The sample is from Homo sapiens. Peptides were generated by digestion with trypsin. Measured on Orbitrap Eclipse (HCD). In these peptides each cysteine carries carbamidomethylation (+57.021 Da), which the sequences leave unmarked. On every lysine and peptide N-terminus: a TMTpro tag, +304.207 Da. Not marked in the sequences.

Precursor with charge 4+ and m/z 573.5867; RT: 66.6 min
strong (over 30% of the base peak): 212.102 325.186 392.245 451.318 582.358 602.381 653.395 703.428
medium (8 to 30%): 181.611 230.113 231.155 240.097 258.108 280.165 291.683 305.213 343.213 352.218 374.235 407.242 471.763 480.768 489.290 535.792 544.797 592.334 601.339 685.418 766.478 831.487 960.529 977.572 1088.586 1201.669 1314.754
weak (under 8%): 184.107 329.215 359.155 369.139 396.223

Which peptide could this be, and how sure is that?
SPLTQEQLIPNLAMK [99%]

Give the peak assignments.
* 184.107 = internal-PN-CO
* 212.102 = internal-PN
* 230.113 = internal-TQ
* 240.097 = internal-QE-H2O
* 258.108 = internal-QE
* 291.683 = y2++
* 305.213 = intact tag
* 325.186 = internal-IPN
* 359.155 = internal-TQE
* 392.245 = b1+
* 396.223 = internal-PNLA
* 451.318 = y1+
* 582.358 = y2+
* 602.381 = b3+
* 653.395 = y3+
* 685.418 = b4-H2O+
* 703.428 = b4+
* 766.478 = y4+
* 831.487 = b5+
* 960.529 = b6+
* 977.572 = y6+
* 1088.586 = b7+
* 1201.669 = b8+
* 1314.754 = b9+

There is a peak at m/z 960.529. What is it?
Assignment for m/z 960.529: b6+, i.e. the first 6 residues (SPLTQE), charge 1+.

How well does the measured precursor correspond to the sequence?
That is an error of -1.7 ppm, since the calculated m/z is 573.5877.